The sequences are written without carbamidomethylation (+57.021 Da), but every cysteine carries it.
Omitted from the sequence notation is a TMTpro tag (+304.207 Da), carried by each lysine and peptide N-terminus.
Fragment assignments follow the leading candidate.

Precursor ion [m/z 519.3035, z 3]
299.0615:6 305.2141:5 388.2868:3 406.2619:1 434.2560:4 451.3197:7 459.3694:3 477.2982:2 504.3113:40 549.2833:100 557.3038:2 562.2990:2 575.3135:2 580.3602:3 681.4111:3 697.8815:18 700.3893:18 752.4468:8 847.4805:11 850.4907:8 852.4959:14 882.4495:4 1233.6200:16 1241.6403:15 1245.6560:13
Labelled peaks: y(1) at 451.3197, y(2) at 580.3602, y(3) at 681.4111, y(4) at 752.4468, y(6)^2 at 504.3113, b(1) at 434.2560, b(2) at 549.2833, a(1) at 406.2619, intact tag at 305.2141
Likeliest peptide: EDVRATEK [99%]
Modified residues: only the fixed ones | Molecular formula: C54[13C]14H116N14[15N]4O22 | Calculated monoisotopic mass: 1554.8863 Da | Precursor mass error: +1.5 ppm | Bond coverage: 6 of 7 | Taxon: Homo sapiens | Measured neutral mass: 1554.889 Da | Order not shown by the fragments: V3-R4

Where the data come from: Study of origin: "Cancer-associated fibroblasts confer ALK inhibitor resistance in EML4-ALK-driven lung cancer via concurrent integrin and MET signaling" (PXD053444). The material is from Homo sapiens. Recorded for this sample: run type: fraction series; extract: whole proteome (no phospho-enrichment); tmt channels: vehicle (DMSO) or ALK inhibitor (AL1), monoculture or coculture with fibroblasts, 4 replicates each; fraction: 08. The proteins underwent trypsin digestion. The spectra were recorded on Q Exactive.